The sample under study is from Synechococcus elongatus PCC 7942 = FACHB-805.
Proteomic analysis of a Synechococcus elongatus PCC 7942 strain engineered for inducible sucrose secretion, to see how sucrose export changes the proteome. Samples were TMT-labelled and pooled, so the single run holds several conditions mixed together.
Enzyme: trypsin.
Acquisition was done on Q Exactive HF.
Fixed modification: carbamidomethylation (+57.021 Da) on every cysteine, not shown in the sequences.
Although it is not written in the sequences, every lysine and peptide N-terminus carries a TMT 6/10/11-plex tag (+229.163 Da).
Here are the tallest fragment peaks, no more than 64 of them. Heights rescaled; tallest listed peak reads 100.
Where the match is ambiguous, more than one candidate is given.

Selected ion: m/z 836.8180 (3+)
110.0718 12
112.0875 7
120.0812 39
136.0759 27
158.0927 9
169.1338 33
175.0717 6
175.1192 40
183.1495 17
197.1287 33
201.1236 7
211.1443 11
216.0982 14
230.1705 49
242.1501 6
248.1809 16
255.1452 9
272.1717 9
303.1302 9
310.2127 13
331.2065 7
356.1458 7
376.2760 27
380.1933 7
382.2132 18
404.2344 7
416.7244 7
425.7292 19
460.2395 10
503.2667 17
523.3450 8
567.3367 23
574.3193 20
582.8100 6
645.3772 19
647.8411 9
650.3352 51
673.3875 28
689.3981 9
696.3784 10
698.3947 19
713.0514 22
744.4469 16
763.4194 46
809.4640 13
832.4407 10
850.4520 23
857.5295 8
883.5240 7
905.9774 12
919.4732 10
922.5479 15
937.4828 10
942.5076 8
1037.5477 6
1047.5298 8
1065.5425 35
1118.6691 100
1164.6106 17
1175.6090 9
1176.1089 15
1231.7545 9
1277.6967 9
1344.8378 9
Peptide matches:
- SGEFLSSQVLIPVLIEHLAAR - 0.99
Mods: only the fixed ones | Molecular formula: C112[13C]4H191N28[15N]O32 | Calculated mass: 2507.4314 Da | Explained intensity: 66% | Bond coverage: 14 of 20 | Protein: Phosphoglucomutase (Synpcc7942_1268, Q31NS1)
Fragment ions: {"110.0718": "imm. H", "112.0875": "imm. R-NH3", "120.0812": "imm. F", "158.0927": "y1-NH3", "169.1338": "internal-PV-CO", "175.0717": "internal-SS", "175.1192": "y1", "183.1495": "internal-IP-CO", "197.1287": "internal-PV", "201.1236": "internal-LS", "211.1443": "internal-IP", "216.0982": "internal-SQ", "230.1705": "intact tag", "303.1302": "internal-SSQ", "310.2127": "internal-IPV", "380.1933": "internal-IEH", "503.2667": "b3", "567.3367": "y5", "650.3352": "b4", "689.3981": "internal-PVLIEH", "696.3784": "y6", "763.4194": "b5", "809.4640": "y7", "832.4407": "b6-H2O", "850.4520": "b6", "919.4732": "b7-H2O", "922.5479": "y8", "937.4828": "b7", "1037.5477": "a8", "1047.5298": "b8-H2O", "1065.5425": "b8", "1118.6691": "y10", "1164.6106": "b9", "1231.7545": "y11", "1277.6967": "b10", "1344.8378": "y12"}